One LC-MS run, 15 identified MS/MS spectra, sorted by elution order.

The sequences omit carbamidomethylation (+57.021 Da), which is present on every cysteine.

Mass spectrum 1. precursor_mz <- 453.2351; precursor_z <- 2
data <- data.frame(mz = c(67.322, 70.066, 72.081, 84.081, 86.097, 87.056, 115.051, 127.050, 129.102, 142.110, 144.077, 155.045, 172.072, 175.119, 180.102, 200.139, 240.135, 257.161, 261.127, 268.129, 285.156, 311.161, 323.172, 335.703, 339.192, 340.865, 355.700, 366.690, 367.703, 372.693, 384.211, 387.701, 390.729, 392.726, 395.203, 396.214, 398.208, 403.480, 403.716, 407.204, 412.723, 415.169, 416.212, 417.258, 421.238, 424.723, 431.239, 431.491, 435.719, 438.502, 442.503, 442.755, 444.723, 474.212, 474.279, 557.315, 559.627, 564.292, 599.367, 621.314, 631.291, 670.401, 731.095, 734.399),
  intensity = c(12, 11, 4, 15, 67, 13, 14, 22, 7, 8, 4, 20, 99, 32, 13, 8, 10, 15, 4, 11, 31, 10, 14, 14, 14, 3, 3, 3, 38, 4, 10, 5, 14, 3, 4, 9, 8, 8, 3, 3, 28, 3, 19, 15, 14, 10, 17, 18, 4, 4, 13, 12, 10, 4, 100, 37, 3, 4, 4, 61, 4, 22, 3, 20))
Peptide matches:
#1 GNLM[Oxidation]GK[GG]R | firm, 99%
Chemical formula: C35H64N14O12S
Calculated monoisotopic mass: 904.4549 Da
Share of listed intensity explained: 66%
What each peak is: y3 = 474.279; b2 = 172.072; imm. L/I = 86.097; y4 = 621.314; y5 2+ = 367.703; y4-CH4SO = 557.315; y1 = 175.119; b3 = 285.156; y5-CH4SO = 670.401; b2-NH3 = 155.045; y5 = 734.399; y6-NH3 2+ = 416.212; y2 = 417.258; a3 = 257.161; y5-CH4SO 2+ = 335.703; parent-CH4SO 2+ = 421.238; imm. N = 87.056; b3-NH3 = 268.129; y6 2+ = 424.723; y4 2+ = 311.161; parent-NH3 2+ = 444.723; a2 = 144.077; internal-LM[Oxidation] = 261.127; y6-CH4SO 2+ = 392.726; b4-NH3 = 415.169

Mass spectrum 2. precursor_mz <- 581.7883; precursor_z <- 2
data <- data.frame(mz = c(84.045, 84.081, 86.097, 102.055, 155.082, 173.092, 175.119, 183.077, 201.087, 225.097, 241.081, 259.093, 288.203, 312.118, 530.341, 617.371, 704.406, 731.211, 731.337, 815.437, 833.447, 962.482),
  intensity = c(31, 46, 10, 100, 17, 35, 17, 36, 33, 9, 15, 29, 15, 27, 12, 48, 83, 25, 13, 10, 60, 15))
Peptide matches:
#1 EAEESSK[GG]IR | firm, 99%
Chemical formula: C46H79N15O20
Calculated monoisotopic mass: 1161.5626 Da
Share of listed intensity explained: 84%
What each peak is: a1 = 102.055; y5 = 704.406; y6 = 833.447; y4 = 617.371; b2-H2O = 183.077; a2 = 173.092; b2 = 201.087; imm. E-H2O = 84.045; internal-EE = 259.093; b3-H2O = 312.118; y1 = 175.119; internal-EE-H2O = 241.081; y7 = 962.482; y2 = 288.203; y3 = 530.341; y6-H2O = 815.437; imm. L/I = 86.097

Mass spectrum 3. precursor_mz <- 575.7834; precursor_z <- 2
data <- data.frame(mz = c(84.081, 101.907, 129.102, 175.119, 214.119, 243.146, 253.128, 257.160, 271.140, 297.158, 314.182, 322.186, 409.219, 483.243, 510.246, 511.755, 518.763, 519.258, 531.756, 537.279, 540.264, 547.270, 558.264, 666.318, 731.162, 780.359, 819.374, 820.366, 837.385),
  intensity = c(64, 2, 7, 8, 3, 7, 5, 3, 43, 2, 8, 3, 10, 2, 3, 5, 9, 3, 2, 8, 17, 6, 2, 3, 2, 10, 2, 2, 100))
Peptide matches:
#1 AK[GG]GNEQSFR | firm, 99%
Chemical formula: C47H75N17O17
Calculated monoisotopic mass: 1149.5527 Da
Share of listed intensity explained: 52%
What each peak is: y7 = 837.385; y8 2+ = 540.264; y6 = 780.359; y3 = 409.219; y4 = 537.279; y1 = 175.119; b2 = 314.182; y5 = 666.318; y2 = 322.186; y4-H2O = 519.258; y8-NH3 2+ = 531.756; y7-NH3 = 820.366; y7-H2O = 819.374; b2-NH3 = 297.158

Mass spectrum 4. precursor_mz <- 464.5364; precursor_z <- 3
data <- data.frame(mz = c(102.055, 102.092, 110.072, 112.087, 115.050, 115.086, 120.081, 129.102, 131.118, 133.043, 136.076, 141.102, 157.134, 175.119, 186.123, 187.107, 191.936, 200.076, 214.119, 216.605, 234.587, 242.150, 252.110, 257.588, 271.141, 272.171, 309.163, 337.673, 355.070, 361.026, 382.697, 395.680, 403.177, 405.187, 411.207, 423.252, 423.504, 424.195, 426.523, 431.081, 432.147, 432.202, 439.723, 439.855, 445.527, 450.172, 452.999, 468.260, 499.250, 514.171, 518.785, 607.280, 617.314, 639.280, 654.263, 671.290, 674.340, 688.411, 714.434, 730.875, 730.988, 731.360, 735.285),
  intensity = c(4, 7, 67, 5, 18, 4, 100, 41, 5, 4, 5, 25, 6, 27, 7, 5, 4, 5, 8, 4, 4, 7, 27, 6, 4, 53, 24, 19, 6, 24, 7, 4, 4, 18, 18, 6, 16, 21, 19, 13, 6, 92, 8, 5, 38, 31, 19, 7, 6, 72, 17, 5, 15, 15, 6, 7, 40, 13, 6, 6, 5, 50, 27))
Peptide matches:
#1 HNM[Oxidation]DFGK[GG]CPR | firm, 99%
Chemical formula: C56H86N20O18S2
Calculated monoisotopic mass: 1390.5870 Da
Share of listed intensity explained: 54%
What each peak is: imm. F = 120.081; y3 = 432.202; b4 = 514.171; imm. H = 110.072; y2 = 272.171; y5 = 731.360; y4 = 674.340; b4-CH4SO = 450.172; y1 = 175.119; b2 = 252.110; y4 2+ = 337.673; y6 2+ = 439.723; b4 2+ = 257.588; b6-CH4SO = 654.263; b3 2+ = 200.076; imm. R-NH3 = 112.087; internal-K[GG]C = 403.177; imm. C(cam) = 133.043; y3 2+ = 216.605

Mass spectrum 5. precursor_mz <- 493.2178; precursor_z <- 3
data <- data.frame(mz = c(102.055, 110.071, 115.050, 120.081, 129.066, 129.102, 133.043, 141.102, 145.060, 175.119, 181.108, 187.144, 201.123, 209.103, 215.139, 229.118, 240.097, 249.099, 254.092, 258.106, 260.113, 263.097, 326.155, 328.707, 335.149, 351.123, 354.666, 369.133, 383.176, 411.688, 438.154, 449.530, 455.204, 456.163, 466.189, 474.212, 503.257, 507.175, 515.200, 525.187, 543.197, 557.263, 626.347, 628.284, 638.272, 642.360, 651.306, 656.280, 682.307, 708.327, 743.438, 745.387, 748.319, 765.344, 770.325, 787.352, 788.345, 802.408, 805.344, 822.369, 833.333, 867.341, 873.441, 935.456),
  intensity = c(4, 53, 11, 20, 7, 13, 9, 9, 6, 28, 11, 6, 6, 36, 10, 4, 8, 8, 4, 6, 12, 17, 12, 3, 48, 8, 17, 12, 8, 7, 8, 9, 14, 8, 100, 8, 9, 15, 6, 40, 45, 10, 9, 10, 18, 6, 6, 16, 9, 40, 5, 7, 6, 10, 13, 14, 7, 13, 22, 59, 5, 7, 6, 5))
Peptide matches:
#1 HACSSINK[GG]MCR | firm, 99%
Chemical formula: C56H96N22O19S3
Calculated monoisotopic mass: 1476.6384 Da
Share of listed intensity explained: 66%
What each peak is: y3 = 466.189; y5 = 822.369; imm. H = 110.071; y2 = 335.149; b5 = 543.197; b5-H2O = 525.187; y4 = 708.327; b2 = 209.103; y1 = 175.119; y5-NH3 = 805.344; b6-H2O = 638.272; b5-H2O 2+ = 263.097; y4 2+ = 354.666; b6 = 656.280; b7 = 770.325; b3 = 369.133; a2 = 181.108; a6 = 628.284; imm. C(cam) = 133.043; b4 = 456.163; b4-H2O = 438.154; b3-H2O = 351.123; y5 2+ = 411.688; a5 = 515.200; internal-SI = 201.123; y6 = 935.456

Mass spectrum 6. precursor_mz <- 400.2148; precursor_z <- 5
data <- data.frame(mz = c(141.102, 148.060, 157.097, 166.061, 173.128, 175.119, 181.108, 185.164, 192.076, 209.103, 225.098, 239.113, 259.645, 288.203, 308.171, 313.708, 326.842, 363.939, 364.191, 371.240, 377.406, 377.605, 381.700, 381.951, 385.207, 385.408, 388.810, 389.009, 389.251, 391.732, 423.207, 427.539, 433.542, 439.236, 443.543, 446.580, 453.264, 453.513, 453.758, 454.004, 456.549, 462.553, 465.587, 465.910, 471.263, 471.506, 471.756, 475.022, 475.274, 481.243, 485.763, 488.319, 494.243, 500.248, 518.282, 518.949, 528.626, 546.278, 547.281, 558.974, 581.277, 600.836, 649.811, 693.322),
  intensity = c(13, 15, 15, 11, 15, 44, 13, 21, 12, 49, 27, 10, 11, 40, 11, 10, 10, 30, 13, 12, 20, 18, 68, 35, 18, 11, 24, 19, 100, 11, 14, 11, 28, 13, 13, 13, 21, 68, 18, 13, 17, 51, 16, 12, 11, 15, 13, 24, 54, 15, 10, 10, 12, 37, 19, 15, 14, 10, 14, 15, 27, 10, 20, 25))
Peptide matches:
#1 AHVTHHSRPEDK[GG]VTLR | firm, 99%
Chemical formula: C84H137N31O26
Calculated monoisotopic mass: 1996.0351 Da
Share of listed intensity explained: 22%
What each peak is: y3 = 389.251; b2 = 209.103; y1 = 175.119; y2 = 288.203; a5 = 518.282; a2 = 181.108; y3-H2O = 371.240; b3 = 308.171; b5 = 546.278; y4 = 488.319

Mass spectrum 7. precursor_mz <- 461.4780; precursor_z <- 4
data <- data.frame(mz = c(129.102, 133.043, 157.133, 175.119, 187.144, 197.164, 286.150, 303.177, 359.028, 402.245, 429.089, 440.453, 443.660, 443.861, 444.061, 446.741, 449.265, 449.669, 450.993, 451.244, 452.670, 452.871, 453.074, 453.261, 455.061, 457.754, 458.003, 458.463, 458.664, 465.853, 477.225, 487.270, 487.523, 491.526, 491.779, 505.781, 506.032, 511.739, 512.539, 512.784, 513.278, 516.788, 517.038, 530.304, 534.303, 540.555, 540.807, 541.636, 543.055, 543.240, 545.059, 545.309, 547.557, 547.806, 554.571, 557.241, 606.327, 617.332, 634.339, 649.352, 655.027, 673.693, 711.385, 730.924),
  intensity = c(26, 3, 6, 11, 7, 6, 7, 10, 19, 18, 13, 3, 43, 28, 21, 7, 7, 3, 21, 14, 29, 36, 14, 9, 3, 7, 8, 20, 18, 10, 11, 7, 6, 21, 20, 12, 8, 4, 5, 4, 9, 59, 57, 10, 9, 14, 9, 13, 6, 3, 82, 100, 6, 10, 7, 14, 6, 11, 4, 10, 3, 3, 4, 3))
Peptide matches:
#1 TK[GG]SNAHAECLSQVQR | good, 90%
Chemical formula: C73H123N27O27S
Calculated monoisotopic mass: 1841.8802 Da
Share of listed intensity explained: 11%
What each peak is: y3 = 402.245; b9 2+ = 557.241; y5 = 617.332; y1 = 175.119; b8 2+ = 477.225; y4 = 530.304; y2 = 303.177; y4-NH3 = 513.278; y2-NH3 = 286.150; imm. C(cam) = 133.043

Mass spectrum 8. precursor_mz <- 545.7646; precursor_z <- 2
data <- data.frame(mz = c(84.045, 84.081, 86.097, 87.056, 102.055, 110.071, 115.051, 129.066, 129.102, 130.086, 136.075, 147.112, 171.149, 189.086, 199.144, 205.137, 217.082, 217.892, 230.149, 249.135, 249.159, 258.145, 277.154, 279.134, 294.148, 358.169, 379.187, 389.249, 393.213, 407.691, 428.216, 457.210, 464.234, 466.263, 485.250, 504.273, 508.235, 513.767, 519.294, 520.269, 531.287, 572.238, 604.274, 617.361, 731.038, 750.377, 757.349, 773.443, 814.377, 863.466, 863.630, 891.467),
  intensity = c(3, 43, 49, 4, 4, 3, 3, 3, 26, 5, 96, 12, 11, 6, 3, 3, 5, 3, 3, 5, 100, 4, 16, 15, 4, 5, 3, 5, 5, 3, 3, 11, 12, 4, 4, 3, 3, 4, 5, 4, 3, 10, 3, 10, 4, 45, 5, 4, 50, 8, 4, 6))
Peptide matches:
#1 YIK[GG]DYM[Oxidation]K | firm, 99%
Chemical formula: C49H75N11O15S
Calculated monoisotopic mass: 1089.5165 Da
Share of listed intensity explained: 78%
What each peak is: a2 = 249.159; imm. Y = 136.075; y5 = 814.377; imm. L/I = 86.097; y5-CH4SO = 750.377; imm. K-NH3 = 84.081; y1-H2O = 129.102; b2 = 277.154; y1 = 147.112; y6 2+ = 464.234; y3 = 457.210; y4 = 572.238; y6-CH4SO = 863.466; y3-CH4SO = 393.213; y1-NH3 = 130.086; b3 = 519.294; internal-K[GG]D = 358.169; y2 = 294.148; parent-CH4SO 2+ = 513.767; y2-CH4SO = 230.149; y5 2+ = 407.691

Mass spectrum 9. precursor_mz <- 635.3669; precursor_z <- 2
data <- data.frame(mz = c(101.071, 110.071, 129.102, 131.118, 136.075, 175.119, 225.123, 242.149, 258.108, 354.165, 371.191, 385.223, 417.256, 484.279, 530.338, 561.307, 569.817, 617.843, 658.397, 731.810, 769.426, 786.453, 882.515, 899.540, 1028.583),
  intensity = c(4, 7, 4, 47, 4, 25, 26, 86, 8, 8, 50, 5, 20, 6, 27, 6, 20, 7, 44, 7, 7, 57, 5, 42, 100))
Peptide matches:
#1 LQELQQLK[GG]R | firm, 99%
Chemical formula: C54H96N18O17
Calculated monoisotopic mass: 1268.7201 Da
Share of listed intensity explained: 87%
What each peak is: y7 = 1028.583; b2 = 242.149; y5 = 786.453; b3 = 371.191; y4 = 658.397; y6 = 899.540; y3 = 530.338; b2-NH3 = 225.123; y1 = 175.119; y8-H2O 2+ = 569.817; y2 = 417.256; b3-NH3 = 354.165; internal-QE = 258.108; y5-NH3 = 769.426; b4 = 484.279; y6-NH3 = 882.515; y5-NH3 2+ = 385.223; imm. Q = 101.071

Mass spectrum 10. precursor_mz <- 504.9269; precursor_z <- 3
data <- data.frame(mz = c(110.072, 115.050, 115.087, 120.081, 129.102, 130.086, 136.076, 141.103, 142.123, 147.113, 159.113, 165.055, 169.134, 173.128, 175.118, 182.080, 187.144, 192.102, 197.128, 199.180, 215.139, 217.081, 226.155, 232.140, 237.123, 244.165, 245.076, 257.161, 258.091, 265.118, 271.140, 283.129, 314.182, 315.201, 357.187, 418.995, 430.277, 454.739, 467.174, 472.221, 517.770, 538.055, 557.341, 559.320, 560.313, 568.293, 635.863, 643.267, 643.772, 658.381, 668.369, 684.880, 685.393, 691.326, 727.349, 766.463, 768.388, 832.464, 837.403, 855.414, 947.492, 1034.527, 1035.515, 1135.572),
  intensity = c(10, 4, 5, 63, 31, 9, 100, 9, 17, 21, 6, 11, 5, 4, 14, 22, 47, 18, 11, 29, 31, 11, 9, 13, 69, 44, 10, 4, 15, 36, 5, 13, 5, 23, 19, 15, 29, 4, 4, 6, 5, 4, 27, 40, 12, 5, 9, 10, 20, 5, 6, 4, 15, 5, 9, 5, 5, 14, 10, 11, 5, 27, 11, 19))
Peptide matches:
#1 ITYTSDFQK[GG]APK | firm, 99%
Chemical formula: C68H105N17O22
Calculated monoisotopic mass: 1511.7620 Da
Share of listed intensity explained: 58%
What each peak is: imm. Y = 136.076; internal-TY-CO = 237.123; imm. F = 120.081; a2 = 187.144; y2 = 244.165; internal-TY = 265.118; y1-H2O = 129.102; b2 = 215.139; y8 = 1034.527; y4 = 557.341; y3 = 315.201; y1 = 147.113; y9 = 1135.572; y5 = 685.393; y6 = 832.464; b2-H2O = 197.128; y1-NH3 = 130.086; y2-H2O = 226.155; y5-NH3 = 668.369; y7 = 947.492; internal-K[GG]A = 314.182; y8 2+ = 517.770; y9 2+ = 568.293; internal-YTSD = 467.174

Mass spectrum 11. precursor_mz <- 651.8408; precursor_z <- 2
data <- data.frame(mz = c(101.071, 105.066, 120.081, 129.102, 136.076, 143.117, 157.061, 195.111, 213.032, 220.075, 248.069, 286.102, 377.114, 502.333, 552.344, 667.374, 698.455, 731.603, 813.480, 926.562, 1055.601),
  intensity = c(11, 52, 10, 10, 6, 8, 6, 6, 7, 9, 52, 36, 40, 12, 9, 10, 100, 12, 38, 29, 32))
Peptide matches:
#1 SCEIDPVK[GG]LK | good, 95%
Chemical formula: C55H95N15O19S
Calculated monoisotopic mass: 1301.6649 Da
Share of listed intensity explained: 67%
What each peak is: y5 = 698.455; b2 = 248.069; b3 = 377.114; y6 = 813.480; y8 = 1055.601; y7 = 926.562; y3 = 502.333; y1-H2O = 129.102; a2 = 220.075; internal-PVK[GG]L = 552.344

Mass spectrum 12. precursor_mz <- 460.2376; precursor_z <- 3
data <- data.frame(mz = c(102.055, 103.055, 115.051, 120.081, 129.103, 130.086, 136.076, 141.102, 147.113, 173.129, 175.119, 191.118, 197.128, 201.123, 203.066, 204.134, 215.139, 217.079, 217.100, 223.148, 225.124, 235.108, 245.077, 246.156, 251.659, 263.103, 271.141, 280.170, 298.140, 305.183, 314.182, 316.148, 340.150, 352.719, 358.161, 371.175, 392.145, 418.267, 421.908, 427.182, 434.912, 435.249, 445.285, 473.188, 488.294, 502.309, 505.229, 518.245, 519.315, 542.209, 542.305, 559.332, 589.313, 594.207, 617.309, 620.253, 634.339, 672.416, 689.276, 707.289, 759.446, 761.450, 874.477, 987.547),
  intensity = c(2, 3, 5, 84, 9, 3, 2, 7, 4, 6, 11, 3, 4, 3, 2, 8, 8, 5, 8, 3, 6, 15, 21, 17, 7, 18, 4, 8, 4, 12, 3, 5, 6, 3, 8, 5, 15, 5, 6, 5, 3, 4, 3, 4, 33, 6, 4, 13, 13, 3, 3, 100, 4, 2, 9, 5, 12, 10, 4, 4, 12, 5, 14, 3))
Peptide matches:
#1 GYEDEILHFKK | good, 90%
Chemical formula: C64H95N15O19
Calculated monoisotopic mass: 1377.6929 Da
Share of listed intensity explained: 40%
What each peak is: y4 = 559.332; imm. F = 120.081; y5 = 672.416; y1-H2O = 129.103; y4 2+ = 280.170; internal-DEI = 358.161; internal-DEI-H2O = 340.150; b6 = 707.289; b6-H2O = 689.276; y1 = 147.113; y1-NH3 = 130.086; y4-NH3 = 542.305; b5 = 594.207; imm. E = 102.055; imm. Y = 136.076

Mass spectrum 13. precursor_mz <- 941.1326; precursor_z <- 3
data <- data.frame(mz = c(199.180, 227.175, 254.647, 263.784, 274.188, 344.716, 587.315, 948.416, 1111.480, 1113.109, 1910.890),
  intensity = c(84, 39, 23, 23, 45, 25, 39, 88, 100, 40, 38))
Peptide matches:
#1 LLLDNTQIMNALQK[GG]YSNCPTDVR | good, 90%
Chemical formula: C119H197N35O40S2
Calculated monoisotopic mass: 2820.3898 Da
Share of listed intensity explained: 80%
What each peak is: y9 = 1111.480; y8 = 948.416; a2 = 199.180; y2 = 274.188; y5 = 587.315; b2 = 227.175; y15 = 1910.890

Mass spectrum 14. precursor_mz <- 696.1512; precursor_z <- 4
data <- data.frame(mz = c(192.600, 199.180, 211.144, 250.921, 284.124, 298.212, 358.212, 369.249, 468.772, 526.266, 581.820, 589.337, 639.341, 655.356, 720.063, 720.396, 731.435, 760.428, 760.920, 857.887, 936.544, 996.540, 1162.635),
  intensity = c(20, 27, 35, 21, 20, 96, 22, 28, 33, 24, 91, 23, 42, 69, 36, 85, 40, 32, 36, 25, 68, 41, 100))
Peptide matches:
#1 AIILAAAPGEK[GG]LPLFPEPLHVFAPR | good, 90%
Chemical formula: C133H209N33O32
Calculated monoisotopic mass: 2780.5741 Da
Share of listed intensity explained: 77%
What each peak is: y10 = 1162.635; b3 = 298.212; y10 2+ = 581.820; y18 3+ isotope = 720.396; y11 2+ = 655.356; y8 = 936.544; internal-PGEK[GG]L = 639.341; y18 3+ = 720.063; internal-LP = 211.144; y8 2+ = 468.772; y13 2+ = 760.428; internal-ILAA = 369.249; y5 = 589.337; internal-PLF = 358.212; internal-PGE = 284.124

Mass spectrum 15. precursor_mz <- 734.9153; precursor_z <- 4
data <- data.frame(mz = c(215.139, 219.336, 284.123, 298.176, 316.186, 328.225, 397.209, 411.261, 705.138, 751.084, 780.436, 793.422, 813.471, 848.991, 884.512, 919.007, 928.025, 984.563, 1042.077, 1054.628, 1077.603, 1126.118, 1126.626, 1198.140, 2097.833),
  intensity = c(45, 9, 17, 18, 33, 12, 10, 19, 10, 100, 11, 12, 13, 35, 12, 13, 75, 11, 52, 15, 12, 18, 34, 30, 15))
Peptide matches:
#1 TLTLLGSPADISAATEK[GG]VSQGLGLRPVK | good, 90%
Chemical formula: C128H222N36O42
Calculated monoisotopic mass: 2935.6342 Da
Share of listed intensity explained: 91%
What each peak is: y21 3+ = 751.084; y17 2+ = 928.025; y19 2+ = 1042.077; b2 = 215.139; y15 2+ = 848.991; y21 2+ isotope = 1126.626; b3 = 316.186; y23 2+ = 1198.140; b4-H2O = 411.261; b3-H2O = 298.176; y21 2+ = 1126.118; internal-PAD = 284.123; y10 = 1054.628; y14 2+ = 813.471; y17-H2O 2+ = 919.007; internal-LTL = 328.225; y20 2+ = 1077.603; y16 2+ = 884.512; y18 2+ = 984.563; internal-PADI = 397.209

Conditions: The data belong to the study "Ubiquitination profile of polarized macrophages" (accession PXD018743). Organism(s): Mus musculus. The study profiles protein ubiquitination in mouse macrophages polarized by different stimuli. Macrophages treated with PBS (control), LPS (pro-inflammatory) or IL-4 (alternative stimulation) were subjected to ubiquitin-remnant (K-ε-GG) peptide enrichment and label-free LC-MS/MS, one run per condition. Sample conditions: material: macrophages; treatment: vehicle (PBS); extract: K-ε-GG ubiquitin remnant peptide enrichment. The enzyme used for digestion was trypsin. Instrument = Q Exactive; fragmentation = HCD.